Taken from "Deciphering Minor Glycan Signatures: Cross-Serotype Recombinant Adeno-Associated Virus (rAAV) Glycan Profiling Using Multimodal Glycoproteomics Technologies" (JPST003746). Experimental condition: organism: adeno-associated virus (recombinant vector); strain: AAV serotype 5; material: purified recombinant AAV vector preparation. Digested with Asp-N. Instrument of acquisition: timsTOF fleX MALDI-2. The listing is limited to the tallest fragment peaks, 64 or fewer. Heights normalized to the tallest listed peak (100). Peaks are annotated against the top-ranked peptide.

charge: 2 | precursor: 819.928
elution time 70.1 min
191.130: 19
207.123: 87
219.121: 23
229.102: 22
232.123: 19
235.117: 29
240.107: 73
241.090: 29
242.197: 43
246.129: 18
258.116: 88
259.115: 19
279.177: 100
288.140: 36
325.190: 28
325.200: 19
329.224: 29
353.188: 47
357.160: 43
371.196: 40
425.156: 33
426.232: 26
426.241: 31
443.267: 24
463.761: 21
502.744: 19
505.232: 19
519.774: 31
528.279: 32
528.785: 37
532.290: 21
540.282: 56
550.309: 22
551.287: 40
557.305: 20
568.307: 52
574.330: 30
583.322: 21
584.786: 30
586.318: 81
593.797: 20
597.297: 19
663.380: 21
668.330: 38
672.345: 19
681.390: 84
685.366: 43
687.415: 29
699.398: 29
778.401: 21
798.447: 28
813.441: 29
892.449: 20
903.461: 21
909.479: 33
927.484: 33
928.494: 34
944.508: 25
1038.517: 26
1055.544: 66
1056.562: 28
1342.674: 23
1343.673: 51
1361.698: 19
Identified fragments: 371.196 b3 +EQI; 586.318 b5 +KS; 699.398 b6 +L; 813.441 b7 +N; 927.484 b8 +N; 1055.544 b9 +Q; 528.279 b9++; 568.307 b5-H2O; 681.390 b6-H2O; 909.479 b8-H2O; 1038.517 b9-NH3; 1342.674 b12-H2O; 1343.673 b12-NH3; 528.785 b9++ iso1; 928.494 b8 iso1
Top hit: EQIKSLNNQFASFI, probability 90%
Formula: C74H115N19O23 | Intensity explained: 29% | Cleavages seen: 6 of 13 | Peptide ends: one end was not made by the enzyme | Residues whose order the peaks leave open: E1-I3, K4-S5, F10-I14